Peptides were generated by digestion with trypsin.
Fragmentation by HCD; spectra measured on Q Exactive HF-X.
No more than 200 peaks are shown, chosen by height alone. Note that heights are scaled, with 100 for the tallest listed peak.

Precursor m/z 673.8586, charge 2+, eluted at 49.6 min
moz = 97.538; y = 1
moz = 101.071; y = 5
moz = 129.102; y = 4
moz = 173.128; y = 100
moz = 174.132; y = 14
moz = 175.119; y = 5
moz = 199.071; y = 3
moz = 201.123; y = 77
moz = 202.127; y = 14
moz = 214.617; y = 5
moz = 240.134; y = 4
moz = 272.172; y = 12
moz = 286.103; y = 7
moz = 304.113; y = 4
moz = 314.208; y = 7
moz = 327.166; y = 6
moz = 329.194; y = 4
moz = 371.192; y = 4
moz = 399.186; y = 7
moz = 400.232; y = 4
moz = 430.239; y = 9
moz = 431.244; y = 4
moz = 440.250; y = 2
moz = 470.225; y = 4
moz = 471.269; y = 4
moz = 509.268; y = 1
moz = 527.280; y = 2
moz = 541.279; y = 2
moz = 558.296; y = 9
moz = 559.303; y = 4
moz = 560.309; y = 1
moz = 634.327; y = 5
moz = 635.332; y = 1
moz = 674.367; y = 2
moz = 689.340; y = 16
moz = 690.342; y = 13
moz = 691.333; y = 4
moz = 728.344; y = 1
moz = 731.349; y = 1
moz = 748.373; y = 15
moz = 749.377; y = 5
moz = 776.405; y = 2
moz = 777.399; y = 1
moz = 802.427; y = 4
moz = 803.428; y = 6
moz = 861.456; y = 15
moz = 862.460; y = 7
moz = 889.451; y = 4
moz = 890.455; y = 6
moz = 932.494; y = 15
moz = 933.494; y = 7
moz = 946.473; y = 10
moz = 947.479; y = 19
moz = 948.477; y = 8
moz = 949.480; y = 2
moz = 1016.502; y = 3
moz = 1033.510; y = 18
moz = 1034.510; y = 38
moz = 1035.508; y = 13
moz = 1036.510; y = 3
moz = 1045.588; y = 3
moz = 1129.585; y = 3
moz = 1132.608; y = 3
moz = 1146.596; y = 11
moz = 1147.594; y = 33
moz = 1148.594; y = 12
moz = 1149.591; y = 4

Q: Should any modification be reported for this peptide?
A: No reportable modification.

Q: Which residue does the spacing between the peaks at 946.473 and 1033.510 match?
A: Observed difference: 87.037. Matching residue: serine (S). Residue mass: 87.032.

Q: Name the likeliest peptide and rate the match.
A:
#1 TVLSGSIMQGTPR (99%)

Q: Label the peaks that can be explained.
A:
101.071 Imm-Q
173.128 a2
174.132 a2 isotope
175.119 y1
201.123 b2
202.127 b2 isotope
272.172 y2
314.208 b3
430.239 y4
431.244 y4 isotope
440.250 b5-18
527.280 b6-18
541.279 y5-17
558.296 y5
559.303 y5 isotope
560.309 y5 2nd isotope
689.340 y6
690.342 y6 isotope
802.427 y7
889.451 y8
946.473 y9
1033.510 y10
1146.596 y11